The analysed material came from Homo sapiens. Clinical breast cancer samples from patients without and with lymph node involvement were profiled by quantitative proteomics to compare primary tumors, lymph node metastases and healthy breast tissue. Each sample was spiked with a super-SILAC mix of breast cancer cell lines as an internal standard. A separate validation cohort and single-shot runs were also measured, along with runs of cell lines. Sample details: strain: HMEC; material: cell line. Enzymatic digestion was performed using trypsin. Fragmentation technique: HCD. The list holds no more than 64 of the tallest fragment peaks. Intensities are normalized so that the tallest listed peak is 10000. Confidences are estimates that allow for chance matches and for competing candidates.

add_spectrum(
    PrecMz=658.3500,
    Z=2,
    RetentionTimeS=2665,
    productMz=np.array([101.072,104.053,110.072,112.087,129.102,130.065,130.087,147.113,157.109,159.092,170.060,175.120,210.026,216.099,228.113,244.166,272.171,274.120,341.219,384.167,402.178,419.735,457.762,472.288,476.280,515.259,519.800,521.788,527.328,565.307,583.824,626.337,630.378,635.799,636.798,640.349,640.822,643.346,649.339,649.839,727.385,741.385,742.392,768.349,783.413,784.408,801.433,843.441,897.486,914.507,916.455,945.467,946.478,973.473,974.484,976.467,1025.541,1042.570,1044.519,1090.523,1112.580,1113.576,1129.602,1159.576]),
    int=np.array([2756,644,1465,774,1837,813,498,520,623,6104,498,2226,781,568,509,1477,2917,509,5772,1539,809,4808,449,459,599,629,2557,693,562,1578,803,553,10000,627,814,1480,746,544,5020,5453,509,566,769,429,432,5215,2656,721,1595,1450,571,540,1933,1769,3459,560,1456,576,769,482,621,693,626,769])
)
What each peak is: 175.120 (y1 +R), 272.171 (y2 +P), 801.433 (y7), 914.507 (y8 +L), 457.762 (y8++), 1042.570 (y9 +Q), 521.788 (y9++), 1129.602 (y10 +S), 565.307 (y10++), 274.120 (b2 +WS), 402.178 (b3 +Q), 515.259 (b4 +L), 1044.519 (b9), 157.109 (y1-H2O), 626.337 (y5-NH3), 727.385 (y6-NH3), 783.413 (y7-H2O), 784.408 (y7-NH3), 897.486 (y8-NH3), 1025.541 (y9-NH3), 1112.580 (y10-NH3), 384.167 (b3-H2O), 649.339 (prec-H2O++), 649.839 (prec-NH3++), 216.099 (internal SQ), 101.072 (imm. Q), 112.087 (imm. R-NH3), 159.092 (imm. W), 1113.576 (y10-NH3 13C)
First choice: WSQLGTSQRPR - almost certain, 99%
Modified residues: none
Formula: C56H90N20O17
Error: +4.7 ppm
Matched intensity: 49%
Protein's organism: Homo sapiens
Observed mass: 1314.685 Da